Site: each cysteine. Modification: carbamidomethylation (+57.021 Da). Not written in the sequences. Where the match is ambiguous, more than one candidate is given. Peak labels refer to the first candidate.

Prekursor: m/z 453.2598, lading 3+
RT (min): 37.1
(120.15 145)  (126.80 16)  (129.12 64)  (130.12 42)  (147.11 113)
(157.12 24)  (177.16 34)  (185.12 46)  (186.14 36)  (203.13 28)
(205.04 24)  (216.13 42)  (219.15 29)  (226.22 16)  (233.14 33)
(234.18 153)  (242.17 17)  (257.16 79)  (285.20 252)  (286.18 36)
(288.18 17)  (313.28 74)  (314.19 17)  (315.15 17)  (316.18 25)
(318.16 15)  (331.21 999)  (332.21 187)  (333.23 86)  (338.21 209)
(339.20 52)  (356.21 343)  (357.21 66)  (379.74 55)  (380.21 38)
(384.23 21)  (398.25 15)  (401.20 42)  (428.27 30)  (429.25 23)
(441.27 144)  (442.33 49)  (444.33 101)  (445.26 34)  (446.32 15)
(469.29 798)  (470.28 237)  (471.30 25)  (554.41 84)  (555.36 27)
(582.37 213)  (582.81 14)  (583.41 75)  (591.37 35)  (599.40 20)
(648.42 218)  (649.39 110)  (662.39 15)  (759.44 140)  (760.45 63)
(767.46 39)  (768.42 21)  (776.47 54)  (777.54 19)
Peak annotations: 120.15 -> imm. F, 129.12 -> y1-H2O, 147.11 -> y1, 216.13 -> y2-H2O, 234.18 -> y2, 257.16 -> a2, 285.20 -> b2, 313.28 -> y3-H2O, 331.21 -> y3, 338.21 -> b3-H2O, 356.21 -> b3, 357.21 -> b3 13C, 384.23 -> b7++, 441.27 -> a4, 444.33 -> y4, 469.29 -> b4, 470.28 -> b4 13C, 582.37 -> b5, 591.37 -> y5, 648.42 -> y6, 649.39 -> y6 13C, 759.44 -> y7-NH3, 760.45 -> y7-NH3 13C, 767.46 -> b7, 768.42 -> b7 13C, 776.47 -> y7, 777.54 -> y7 13C
Candidates: {"HFALIQGFIPSK": "high"}
Formula: C66H100N16O15 | Theoretical neutral mass: 1356.7554 Da | Intensity explained: 78% | Backbone bonds with an ion: 10 of 11 | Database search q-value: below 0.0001 | Order not shown by the fragments: H1-F2

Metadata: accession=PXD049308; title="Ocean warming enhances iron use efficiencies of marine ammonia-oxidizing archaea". The material is from Nitrosopumilus maritimus SCM1. Recorded for this sample: strain: SCM1; material: whole cells; medium: trace metal clean medium with 1 mM ammonia. The protein sample was treated with trypsin for digestion. Which instrument? Orbitrap Fusion. Low-resolution MS/MS; allow 0.5 m/z on fragment masses.